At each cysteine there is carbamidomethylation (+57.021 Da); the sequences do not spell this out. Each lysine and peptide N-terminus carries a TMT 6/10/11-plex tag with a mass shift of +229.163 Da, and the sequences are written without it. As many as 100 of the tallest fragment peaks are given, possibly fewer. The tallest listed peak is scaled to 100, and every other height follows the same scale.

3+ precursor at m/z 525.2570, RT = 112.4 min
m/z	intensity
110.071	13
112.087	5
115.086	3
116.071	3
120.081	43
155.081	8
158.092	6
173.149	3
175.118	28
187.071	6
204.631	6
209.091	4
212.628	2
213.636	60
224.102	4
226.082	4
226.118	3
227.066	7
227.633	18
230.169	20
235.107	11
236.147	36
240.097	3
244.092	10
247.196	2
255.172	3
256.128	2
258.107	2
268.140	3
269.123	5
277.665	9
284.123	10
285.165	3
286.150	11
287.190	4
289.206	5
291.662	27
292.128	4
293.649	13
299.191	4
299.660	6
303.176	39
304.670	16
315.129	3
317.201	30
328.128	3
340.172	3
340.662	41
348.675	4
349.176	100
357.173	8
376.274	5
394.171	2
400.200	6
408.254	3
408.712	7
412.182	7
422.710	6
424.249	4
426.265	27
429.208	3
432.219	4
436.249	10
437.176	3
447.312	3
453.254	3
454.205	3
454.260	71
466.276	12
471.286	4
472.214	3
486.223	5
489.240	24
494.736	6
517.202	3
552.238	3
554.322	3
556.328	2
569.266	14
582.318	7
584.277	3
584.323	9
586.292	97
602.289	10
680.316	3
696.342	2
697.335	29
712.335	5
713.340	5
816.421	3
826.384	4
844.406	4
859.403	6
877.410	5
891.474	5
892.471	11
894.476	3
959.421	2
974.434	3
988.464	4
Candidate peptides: none found
Observed mass: 1572.749 Da

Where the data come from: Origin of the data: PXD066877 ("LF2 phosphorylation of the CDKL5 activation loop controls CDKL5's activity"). The sample was sourced from Chlamydomonas reinhardtii. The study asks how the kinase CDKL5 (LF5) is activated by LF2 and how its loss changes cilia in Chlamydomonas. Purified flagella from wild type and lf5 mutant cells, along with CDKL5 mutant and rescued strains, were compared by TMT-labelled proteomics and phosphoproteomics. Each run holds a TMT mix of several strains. Experimental condition: method: TMT 6-plex, Q Exactive Plus. Digestion of the proteins employed trypsin. Ion dissociation was performed by HCD.